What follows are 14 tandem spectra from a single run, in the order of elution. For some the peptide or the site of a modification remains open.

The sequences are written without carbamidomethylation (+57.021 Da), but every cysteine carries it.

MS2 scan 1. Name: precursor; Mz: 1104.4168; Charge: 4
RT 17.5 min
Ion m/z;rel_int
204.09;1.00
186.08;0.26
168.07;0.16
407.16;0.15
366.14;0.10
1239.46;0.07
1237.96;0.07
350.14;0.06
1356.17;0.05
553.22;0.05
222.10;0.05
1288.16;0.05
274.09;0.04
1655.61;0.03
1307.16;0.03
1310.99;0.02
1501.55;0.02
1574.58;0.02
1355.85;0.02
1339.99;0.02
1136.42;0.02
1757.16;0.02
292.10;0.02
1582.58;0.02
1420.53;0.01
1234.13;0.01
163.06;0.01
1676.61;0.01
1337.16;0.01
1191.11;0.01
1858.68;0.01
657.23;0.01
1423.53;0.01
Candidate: unknown

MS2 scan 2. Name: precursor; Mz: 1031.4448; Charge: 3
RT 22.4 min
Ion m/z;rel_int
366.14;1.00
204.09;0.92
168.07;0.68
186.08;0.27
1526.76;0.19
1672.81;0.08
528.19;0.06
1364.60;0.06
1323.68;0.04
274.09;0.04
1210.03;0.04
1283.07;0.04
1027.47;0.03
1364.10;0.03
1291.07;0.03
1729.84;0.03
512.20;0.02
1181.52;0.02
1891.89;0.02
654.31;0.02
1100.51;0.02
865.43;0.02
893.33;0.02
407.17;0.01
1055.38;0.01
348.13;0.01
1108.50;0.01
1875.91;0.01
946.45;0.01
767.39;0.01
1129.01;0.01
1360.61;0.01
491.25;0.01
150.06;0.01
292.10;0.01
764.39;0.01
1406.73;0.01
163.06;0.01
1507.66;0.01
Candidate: IVNETLYENTK carrying about 1769 Da of N-glycan of unsettled composition
Reliability: 0.90
Runners-up: -
Annotation: 168.07 -> oxonium HexNAc-2H2O, 186.08 -> oxonium HexNAc-H2O, 204.09 -> oxonium HexNAc, 366.14 -> oxonium HexHexNAc, 491.25 -> y4, 512.20 -> oxonium HexHexNAcFuc, 528.19 -> oxonium Hex2HexNAc, 654.31 -> y5, 767.39 -> y6, 865.43 -> Y2++, 946.45 -> Y3++, 1027.47 -> Y4++, 1108.50 -> Y5++, 1323.68 -> Y0, 1526.76 -> Y1, 1672.81 -> Y1+Fuc, 1729.84 -> Y2, 1875.91 -> Y2+Fuc, 1891.89 -> Y3

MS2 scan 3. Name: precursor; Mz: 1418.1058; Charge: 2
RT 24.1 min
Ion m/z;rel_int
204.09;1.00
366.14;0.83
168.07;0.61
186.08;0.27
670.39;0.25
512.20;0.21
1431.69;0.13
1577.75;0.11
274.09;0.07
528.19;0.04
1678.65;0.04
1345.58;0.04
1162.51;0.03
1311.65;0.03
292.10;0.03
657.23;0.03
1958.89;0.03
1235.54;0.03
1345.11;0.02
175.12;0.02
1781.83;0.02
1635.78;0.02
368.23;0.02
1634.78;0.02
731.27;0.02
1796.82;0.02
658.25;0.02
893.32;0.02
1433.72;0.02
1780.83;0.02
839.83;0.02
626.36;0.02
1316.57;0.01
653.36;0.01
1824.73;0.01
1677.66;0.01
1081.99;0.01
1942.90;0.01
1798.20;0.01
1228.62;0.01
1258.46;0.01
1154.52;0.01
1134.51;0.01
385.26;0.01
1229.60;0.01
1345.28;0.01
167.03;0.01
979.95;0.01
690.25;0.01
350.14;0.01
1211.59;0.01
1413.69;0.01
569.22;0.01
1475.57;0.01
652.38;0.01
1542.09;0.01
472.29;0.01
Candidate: ENISDPTSPLR carrying about 1607 Da of N-glycan of unsettled composition
Reliability: 0.90
Runners-up: -
Annotation: 168.07 -> oxonium HexNAc-2H2O, 175.12 -> y1, 186.08 -> oxonium HexNAc-H2O, 204.09 -> oxonium HexNAc, 366.14 -> oxonium HexHexNAc, 368.23 -> y3-NH3, 385.26 -> y3, 472.29 -> y4, 512.20 -> oxonium HexHexNAcFuc, 528.19 -> oxonium Hex2HexNAc, 652.38 -> y6-H2O, 653.36 -> y6-NH3, 670.39 -> y6, 979.95 -> Y4++, 1228.62 -> Y0, 1431.69 -> Y1, 1577.75 -> Y1+Fuc, 1634.78 -> Y2, 1635.78 -> Y2 isotope, 1780.83 -> Y2+Fuc, 1781.83 -> Y2+Fuc isotope, 1796.82 -> Y3, 1958.89 -> Y4

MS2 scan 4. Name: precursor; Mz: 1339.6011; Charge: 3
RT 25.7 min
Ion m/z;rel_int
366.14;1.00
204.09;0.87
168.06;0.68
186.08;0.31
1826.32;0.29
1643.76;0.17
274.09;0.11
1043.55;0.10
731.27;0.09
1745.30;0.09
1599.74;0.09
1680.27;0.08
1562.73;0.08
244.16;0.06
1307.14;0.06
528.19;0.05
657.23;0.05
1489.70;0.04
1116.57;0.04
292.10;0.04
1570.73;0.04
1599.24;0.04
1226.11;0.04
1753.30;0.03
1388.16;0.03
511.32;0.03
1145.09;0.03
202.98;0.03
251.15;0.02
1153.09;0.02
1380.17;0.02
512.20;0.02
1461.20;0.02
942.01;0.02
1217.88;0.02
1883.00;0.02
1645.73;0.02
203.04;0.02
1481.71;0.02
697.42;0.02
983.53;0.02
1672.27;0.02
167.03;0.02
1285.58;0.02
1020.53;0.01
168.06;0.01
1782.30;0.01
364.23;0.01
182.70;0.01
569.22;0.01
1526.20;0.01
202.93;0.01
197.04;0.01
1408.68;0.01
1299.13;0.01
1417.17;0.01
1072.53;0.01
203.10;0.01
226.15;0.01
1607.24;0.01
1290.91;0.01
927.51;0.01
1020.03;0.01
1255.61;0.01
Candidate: LHINHNNLTESVGPLPK with an N-glycan of about 2134 Da, composition not settled
Reliability: 0.90
Runners-up: -
Annotation: 168.06 -> oxonium HexNAc-2H2O, 186.08 -> oxonium HexNAc-H2O, 204.09 -> oxonium HexNAc, 226.15 -> y2-H2O, 244.16 -> y2, 251.15 -> b2, 364.23 -> b3, 366.14 -> oxonium HexHexNAc, 511.32 -> y5, 512.20 -> oxonium HexHexNAcFuc, 528.19 -> oxonium Hex2HexNAc, 697.42 -> y7, 927.51 -> y9, 942.01 -> Y0++, 1043.55 -> Y1++, 1116.57 -> Y1+Fuc++, 1145.09 -> Y2++, 1226.11 -> Y3++, 1255.61 -> b11-H2O, 1307.14 -> Y4++, 1388.16 -> Y5++, 1883.00 -> Y0

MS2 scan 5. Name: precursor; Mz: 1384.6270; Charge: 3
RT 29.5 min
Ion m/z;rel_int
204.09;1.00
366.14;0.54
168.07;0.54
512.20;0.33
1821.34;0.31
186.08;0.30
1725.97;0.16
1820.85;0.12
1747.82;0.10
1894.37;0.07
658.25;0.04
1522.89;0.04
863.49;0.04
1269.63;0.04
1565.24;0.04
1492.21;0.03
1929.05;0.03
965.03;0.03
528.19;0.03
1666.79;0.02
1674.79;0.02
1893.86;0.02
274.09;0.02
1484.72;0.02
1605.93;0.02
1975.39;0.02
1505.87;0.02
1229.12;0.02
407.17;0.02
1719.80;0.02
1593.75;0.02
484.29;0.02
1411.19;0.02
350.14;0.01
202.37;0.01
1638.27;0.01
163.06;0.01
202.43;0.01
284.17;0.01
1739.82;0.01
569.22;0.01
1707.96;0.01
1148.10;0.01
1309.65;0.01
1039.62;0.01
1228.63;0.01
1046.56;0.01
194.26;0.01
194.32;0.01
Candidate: none found

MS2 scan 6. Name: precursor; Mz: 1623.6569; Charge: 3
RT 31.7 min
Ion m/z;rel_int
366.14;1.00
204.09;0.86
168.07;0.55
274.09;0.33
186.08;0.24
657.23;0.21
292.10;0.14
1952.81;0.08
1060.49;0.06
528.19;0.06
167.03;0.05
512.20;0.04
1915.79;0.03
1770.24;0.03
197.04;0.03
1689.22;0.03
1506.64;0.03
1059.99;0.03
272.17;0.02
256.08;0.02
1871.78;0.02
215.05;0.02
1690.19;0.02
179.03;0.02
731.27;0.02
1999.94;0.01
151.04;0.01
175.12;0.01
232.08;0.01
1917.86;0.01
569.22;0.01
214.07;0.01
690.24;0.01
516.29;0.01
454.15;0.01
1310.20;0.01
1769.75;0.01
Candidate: no confident match

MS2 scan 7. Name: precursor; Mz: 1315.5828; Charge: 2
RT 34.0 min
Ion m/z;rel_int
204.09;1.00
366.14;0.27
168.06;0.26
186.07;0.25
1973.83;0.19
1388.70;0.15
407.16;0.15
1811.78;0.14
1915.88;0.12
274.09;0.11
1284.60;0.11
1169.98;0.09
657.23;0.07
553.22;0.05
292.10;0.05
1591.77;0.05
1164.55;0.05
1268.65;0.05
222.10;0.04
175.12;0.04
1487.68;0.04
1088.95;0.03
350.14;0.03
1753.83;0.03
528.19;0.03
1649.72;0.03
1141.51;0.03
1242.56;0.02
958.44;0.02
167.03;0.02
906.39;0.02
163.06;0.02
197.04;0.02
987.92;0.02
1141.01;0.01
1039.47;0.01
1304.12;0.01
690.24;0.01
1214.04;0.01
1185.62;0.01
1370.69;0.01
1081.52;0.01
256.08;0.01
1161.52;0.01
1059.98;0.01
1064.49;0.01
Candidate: unassigned

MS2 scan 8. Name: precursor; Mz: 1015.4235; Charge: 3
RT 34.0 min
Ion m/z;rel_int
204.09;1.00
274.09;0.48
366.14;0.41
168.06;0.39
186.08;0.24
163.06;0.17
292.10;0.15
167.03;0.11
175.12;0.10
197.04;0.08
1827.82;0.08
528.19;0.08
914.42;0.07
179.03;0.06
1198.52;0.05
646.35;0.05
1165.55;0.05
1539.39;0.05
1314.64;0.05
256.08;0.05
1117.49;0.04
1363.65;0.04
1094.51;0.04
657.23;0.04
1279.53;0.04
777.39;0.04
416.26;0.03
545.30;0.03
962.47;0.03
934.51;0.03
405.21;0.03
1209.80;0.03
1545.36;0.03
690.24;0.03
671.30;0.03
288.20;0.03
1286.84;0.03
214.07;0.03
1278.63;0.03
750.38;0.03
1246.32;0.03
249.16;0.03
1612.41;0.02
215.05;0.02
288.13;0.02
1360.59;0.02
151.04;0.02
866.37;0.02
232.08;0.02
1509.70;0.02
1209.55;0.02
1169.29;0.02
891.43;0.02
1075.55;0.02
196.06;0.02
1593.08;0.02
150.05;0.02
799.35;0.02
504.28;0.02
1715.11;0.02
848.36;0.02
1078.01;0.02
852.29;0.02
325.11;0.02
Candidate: GTFTDCALANMTEQIR plus an N-glycan near 1216 Da; its composition is open
Reliability: 0.90
Runners-up: -
Annotation: 168.06 -> oxonium HexNAc-2H2O, 175.12 -> y1, 186.08 -> oxonium HexNAc-H2O, 204.09 -> oxonium HexNAc, 288.13 -> b3-H2O, 288.20 -> y2, 366.14 -> oxonium HexHexNAc, 416.26 -> y3, 528.19 -> oxonium Hex2HexNAc, 545.30 -> y4, 646.35 -> y5, 777.39 -> y6, 799.35 -> Y3+++, 848.36 -> b8-H2O, 866.37 -> b8, 891.43 -> y7, 914.42 -> Y0++, 962.47 -> y8, 1075.55 -> y9, 1117.49 -> Y2++, 1198.52 -> Y3++, 1360.59 -> Y5++, 1827.82 -> Y0

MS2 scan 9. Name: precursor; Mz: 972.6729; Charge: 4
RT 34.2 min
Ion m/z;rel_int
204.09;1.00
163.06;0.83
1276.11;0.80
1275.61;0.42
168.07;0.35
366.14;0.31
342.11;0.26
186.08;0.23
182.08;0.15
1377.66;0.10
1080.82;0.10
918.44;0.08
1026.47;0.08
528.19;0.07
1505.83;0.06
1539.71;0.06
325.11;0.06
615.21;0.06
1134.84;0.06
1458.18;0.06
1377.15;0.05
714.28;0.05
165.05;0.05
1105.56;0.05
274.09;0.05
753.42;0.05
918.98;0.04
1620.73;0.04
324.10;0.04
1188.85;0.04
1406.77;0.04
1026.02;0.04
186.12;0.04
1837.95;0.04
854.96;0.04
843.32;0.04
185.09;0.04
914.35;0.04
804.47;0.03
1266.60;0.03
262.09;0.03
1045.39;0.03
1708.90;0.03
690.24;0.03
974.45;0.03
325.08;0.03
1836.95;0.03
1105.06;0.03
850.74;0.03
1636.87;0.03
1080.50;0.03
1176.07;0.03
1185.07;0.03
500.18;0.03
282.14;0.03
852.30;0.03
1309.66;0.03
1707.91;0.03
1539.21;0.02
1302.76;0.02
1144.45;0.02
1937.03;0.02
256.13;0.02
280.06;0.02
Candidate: LAGKPTHVN(HexNAc2Hex7)VSVVMAEVDGTCY
Reliability: 0.90
Runners-up: -
Chemical formula: C159H259N29O78S2 | Intensity explained: 70% | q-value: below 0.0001 | Residues the ladder does not order: L1-V8, N9-V12, G19-T20
Annotation: 168.07 -> oxonium HexNAc-2H2O, 182.08 -> y1, 186.08 -> oxonium HexNAc-H2O, 186.12 -> int. GK, 204.09 -> oxonium HexNAc, 262.09 -> int. TC, 324.10 -> y2-H2O, 342.11 -> y2, 366.14 -> oxonium HexHexNAc, 500.18 -> y4, 528.19 -> oxonium Hex2HexNAc, 615.21 -> y5, 714.28 -> y6, 804.47 -> b8, 843.32 -> y7, 850.74 -> Y1+++, 914.35 -> y8, 918.44 -> Y2+++, 1026.47 -> Y4+++, 1045.39 -> y9, 1080.50 -> Y5+++, 1080.82 -> Y5+++ isotope, 1144.45 -> y10, 1275.61 -> Y1++, 1276.11 -> Y1++ isotope, 1302.76 -> b13, 1377.15 -> Y2++, 1377.66 -> Y2++ isotope, 1458.18 -> Y3++, 1539.21 -> Y4++, 1539.71 -> Y4++ isotope

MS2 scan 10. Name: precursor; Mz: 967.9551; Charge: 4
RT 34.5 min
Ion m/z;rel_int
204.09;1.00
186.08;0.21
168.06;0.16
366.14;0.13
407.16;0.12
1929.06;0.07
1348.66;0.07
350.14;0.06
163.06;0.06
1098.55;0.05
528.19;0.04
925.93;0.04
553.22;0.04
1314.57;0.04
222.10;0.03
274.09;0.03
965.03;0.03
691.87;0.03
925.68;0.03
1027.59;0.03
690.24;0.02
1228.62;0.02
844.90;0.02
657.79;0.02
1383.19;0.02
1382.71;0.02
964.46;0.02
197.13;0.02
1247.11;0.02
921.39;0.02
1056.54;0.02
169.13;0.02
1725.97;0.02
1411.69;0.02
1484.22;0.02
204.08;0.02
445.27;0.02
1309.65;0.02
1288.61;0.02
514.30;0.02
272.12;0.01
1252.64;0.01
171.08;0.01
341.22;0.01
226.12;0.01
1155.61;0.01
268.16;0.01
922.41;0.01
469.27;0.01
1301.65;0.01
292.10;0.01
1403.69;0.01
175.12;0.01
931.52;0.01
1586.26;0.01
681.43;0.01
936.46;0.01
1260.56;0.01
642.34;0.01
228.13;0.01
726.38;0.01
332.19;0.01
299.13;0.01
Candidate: GLNIALVN(HexNAc6Hex3Fuc1NeuAc1)GTTGAVLGQK with an M+1 precursor
Reliability: 0.90
Runners-up: -
Chemical formula: C158H267N29O81 | Intensity explained: 63% | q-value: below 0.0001 | Residues the ladder does not order: G1-A5, L6-V7, G9-V14, G16-K18
Annotation: 168.06 -> oxonium HexNAc-2H2O, 186.08 -> oxonium HexNAc-H2O, 204.09 -> oxonium HexNAc, 228.13 -> int. LN, 274.09 -> oxonium NeuAc-H2O, 292.10 -> oxonium NeuAc, 332.19 -> y3, 341.22 -> int. LNI, 366.14 -> oxonium HexHexNAc, 445.27 -> y4, 469.27 -> b5, 528.19 -> oxonium Hex2HexNAc, 681.43 -> b7, 931.52 -> y10, 965.03 -> Y1++, 1228.62 -> Y4++, 1309.65 -> Y5++, 1725.97 -> Y0, 1929.06 -> Y1

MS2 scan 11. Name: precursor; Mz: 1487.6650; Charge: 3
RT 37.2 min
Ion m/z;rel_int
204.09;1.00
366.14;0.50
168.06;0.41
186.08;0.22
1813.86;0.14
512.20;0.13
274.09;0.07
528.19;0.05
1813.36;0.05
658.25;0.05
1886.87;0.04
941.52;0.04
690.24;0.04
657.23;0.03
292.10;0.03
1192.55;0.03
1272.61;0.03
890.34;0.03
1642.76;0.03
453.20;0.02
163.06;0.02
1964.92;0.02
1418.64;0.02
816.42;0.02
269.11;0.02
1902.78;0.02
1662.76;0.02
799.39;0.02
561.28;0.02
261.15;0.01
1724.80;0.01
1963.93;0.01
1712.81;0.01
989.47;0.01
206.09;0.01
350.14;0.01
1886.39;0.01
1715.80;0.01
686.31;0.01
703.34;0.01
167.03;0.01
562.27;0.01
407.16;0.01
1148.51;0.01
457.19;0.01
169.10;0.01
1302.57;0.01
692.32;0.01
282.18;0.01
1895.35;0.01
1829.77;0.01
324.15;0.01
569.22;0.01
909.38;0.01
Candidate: unassigned

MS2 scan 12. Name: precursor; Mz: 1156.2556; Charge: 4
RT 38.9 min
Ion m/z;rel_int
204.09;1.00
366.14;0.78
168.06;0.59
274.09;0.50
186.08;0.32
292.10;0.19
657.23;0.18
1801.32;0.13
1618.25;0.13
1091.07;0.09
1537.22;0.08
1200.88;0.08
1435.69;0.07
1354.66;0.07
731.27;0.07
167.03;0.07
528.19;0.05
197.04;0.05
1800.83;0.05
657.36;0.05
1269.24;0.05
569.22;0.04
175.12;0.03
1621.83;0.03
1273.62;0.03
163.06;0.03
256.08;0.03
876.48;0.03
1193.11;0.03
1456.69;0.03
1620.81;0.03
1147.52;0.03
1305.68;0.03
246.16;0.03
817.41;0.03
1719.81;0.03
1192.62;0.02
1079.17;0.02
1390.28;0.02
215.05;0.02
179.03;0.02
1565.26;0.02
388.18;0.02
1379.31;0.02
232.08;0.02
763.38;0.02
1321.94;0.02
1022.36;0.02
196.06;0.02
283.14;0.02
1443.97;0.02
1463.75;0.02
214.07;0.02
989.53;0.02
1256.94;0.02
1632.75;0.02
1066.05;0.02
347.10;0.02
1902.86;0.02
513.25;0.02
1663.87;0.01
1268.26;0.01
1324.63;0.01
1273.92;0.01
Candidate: NSFN(HexNAc6Hex7NeuAc1)ISNLLVLHLSHNR
Reliability: 0.90
Runners-up: -
Chemical formula: C188H305N35O98 | Intensity explained: 72% | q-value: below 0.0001 | Residues the ladder does not order: N1-V10, H12-L13, S14-N16
Annotation: 168.06 -> oxonium HexNAc-2H2O, 175.12 -> y1, 186.08 -> oxonium HexNAc-H2O, 204.09 -> oxonium HexNAc, 274.09 -> oxonium NeuAc-H2O, 292.10 -> oxonium NeuAc, 366.14 -> oxonium HexHexNAc, 513.25 -> y4, 528.19 -> oxonium Hex2HexNAc, 657.23 -> oxonium HexHexNAcNeuAc, 763.38 -> y6, 876.48 -> y7, 989.53 -> Y0++, 1091.07 -> Y1++, 1192.62 -> Y2++, 1273.62 -> Y3++, 1354.66 -> Y4++, 1435.69 -> Y5++

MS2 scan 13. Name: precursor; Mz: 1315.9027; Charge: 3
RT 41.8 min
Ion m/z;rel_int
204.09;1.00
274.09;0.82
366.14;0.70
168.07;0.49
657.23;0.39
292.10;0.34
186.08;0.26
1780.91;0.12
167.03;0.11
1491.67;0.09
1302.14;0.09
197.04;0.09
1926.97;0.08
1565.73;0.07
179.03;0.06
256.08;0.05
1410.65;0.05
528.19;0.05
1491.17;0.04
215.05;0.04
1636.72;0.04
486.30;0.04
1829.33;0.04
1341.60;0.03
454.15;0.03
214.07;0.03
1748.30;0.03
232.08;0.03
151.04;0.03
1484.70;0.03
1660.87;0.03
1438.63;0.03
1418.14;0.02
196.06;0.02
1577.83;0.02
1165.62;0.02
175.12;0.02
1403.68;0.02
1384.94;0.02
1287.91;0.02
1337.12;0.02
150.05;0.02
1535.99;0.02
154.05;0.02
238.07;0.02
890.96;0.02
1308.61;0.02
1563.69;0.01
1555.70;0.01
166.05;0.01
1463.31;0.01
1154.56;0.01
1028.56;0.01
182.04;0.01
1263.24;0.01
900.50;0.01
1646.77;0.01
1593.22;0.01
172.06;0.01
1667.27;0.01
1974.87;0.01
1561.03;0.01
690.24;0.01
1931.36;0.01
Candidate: unknown

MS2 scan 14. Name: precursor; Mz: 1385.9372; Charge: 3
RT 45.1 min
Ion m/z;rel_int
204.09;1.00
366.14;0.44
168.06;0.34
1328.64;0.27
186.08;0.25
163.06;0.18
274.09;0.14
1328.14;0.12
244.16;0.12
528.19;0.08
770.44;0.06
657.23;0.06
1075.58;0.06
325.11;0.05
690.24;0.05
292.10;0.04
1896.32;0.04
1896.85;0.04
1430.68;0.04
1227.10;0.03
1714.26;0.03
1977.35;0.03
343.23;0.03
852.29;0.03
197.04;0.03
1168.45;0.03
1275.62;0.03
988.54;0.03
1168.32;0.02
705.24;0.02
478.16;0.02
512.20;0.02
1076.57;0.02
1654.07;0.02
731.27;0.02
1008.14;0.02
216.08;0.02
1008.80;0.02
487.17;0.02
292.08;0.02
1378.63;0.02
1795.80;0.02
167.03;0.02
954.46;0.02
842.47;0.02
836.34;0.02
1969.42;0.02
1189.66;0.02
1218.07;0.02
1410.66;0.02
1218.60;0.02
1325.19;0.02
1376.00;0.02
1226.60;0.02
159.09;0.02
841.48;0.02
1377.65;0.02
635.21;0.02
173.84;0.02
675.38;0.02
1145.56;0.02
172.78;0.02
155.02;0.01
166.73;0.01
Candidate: CMWSSALNSLNLSFAGLEQVPK plus an N-glycan near 1703 Da; its composition is open, taking the precursor as the M+1 isotope peak
Reliability: 0.90
Runners-up: -
Annotation: 159.09 -> imm. W, 168.06 -> oxonium HexNAc-2H2O, 186.08 -> oxonium HexNAc-H2O, 204.09 -> oxonium HexNAc, 244.16 -> y2, 292.08 -> b2, 343.23 -> y3, 366.14 -> oxonium HexHexNAc, 478.16 -> b3, 528.19 -> oxonium Hex2HexNAc, 705.24 -> b6-H2O, 770.44 -> y7, 836.34 -> b7, 841.48 -> y8, 988.54 -> y9, 1075.58 -> y10, 1226.60 -> Y0++, 1227.10 -> Y0++ isotope, 1328.14 -> Y1++, 1328.64 -> Y1++ isotope

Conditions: Protease: trypsin. The experiment used HCD for fragmentation.